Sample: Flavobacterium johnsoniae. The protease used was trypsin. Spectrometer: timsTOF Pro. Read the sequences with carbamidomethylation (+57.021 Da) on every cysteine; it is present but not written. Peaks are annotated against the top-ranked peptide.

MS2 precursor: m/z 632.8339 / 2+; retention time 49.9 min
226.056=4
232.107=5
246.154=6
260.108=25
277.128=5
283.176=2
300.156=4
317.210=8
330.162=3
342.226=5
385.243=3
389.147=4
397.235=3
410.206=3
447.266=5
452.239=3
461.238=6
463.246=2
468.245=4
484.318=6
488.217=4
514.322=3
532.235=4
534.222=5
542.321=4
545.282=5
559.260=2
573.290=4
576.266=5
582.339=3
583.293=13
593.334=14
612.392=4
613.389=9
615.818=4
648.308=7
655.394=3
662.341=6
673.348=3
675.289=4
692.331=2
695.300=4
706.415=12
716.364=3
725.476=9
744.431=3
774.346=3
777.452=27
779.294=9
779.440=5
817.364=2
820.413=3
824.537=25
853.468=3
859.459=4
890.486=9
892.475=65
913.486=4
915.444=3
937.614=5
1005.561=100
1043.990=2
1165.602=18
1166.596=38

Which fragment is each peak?
232.107	a_2
260.108	b_2
300.156	internal LDA
389.147	internal CLD
461.238	internal AIFE
488.217	b_4
559.260	b_5
583.293	y_10^2
593.334	y_5
706.415	y_6
777.452	y_7
892.475	y_8
1005.561	y_9
1165.602	y_10

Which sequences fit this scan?
VCLDAIFEAVK (prob. 0.99)

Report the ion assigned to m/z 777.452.
It is y_7 at m/z 777.452: the last 7 residues (AIFEAVK), charge 1+.

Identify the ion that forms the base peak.
You are looking at y_9 at m/z 1005.561, which corresponds to the last 9 residues (LDAIFEAVK), charge 1+.